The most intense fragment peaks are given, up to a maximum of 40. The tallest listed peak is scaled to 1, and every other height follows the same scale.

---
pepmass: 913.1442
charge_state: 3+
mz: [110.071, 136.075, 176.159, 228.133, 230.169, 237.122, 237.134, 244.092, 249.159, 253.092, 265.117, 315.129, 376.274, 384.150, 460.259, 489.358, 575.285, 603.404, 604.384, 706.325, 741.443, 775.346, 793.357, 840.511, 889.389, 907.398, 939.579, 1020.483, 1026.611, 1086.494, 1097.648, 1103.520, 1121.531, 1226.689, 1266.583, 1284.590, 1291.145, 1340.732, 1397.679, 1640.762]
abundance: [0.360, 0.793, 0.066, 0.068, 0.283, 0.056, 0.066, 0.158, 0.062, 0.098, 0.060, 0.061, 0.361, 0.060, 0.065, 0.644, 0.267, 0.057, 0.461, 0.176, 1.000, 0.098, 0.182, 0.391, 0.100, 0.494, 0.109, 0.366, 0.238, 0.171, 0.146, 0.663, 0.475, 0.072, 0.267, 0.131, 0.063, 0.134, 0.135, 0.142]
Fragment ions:
- 376.274: y1
- 489.358: y2
- 604.384: y3
- 741.443: y4
- 840.511: y5
- 939.579: y6
- 1026.611: y7
- 1097.648: y8
- 1226.689: y9
- 1340.732: y10
- 460.259: b2
- 575.285: b3
- 706.325: b4
- 793.357: b5
- 907.398: b6
- 1020.483: b7
- 1121.531: b8
- 1284.590: b9
- 1397.679: b10
- 1640.762: b12
- 775.346: b5-H2O
- 889.389: b6-H2O
- 1103.520: b8-H2O
- 1266.583: b9-H2O
- 228.133: NL internal
- 237.122: TY-CO internal
- 237.134: VH internal
- 244.092: NE internal
- 253.092: HN[Deamidated] internal
- 265.117: TY internal
- 315.129: NEA internal
- 110.071: imm H
- 136.075: imm Y
- 230.169: cleaved tag
Proposed peptides:
1) [TMT6plex]-TEDMSNLTYLNEASVVHN[Deamidated]LK[TMT6plex], 0.99
Molecular formula: C113[13C]8H195N27[15N]2O40S; Monoisotopic mass: 2736.4046 Da; Explained intensity: 95%; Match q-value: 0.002; Neutral mass: 2736.411 Da; Residues whose order the peaks leave open: T1-E2

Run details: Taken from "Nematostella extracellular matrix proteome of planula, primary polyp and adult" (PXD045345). Species sampled: Nematostella vectensis. Recorded for this sample: material: decellularized mesoglea (extracellular matrix). Protein digestion was performed with trypsin. Note that the instrument was Q Exactive.